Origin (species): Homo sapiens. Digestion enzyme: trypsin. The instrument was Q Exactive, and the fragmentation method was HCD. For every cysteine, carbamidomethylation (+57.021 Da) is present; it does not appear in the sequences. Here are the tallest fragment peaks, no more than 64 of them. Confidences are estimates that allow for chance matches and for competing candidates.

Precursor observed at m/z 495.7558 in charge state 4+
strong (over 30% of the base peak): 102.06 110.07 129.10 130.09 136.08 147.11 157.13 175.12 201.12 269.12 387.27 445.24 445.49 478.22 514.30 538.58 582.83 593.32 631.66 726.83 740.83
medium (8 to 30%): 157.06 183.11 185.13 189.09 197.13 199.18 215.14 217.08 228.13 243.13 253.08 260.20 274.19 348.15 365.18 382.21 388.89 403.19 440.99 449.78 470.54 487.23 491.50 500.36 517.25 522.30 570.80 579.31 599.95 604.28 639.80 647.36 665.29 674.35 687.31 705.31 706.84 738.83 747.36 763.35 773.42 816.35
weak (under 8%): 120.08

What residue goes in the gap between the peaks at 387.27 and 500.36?
The gap is 113.09, which matches leucine or isoleucine (L/I), residue mass 113.08.

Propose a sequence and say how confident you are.
#1 SDAREGAEHERGNAILVR (99%)

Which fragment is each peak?
mz,ion
387.27,y3
175.12,y1
110.07,H immonium
582.83,y10^2+
593.32,y16^3+
102.06,E immonium
445.24,y16^4+
514.30,y9^2+
445.49,y16^4+ isotope
740.83,b14^2+
631.66,y17^3+
705.31,b13^2+
388.89,y10^3+
274.19,y2
816.35,b8
647.36,y11^2+
470.54,b13^3+
491.50,prec-NH3^4+
687.31,b7
500.36,y4
449.78,y8^2+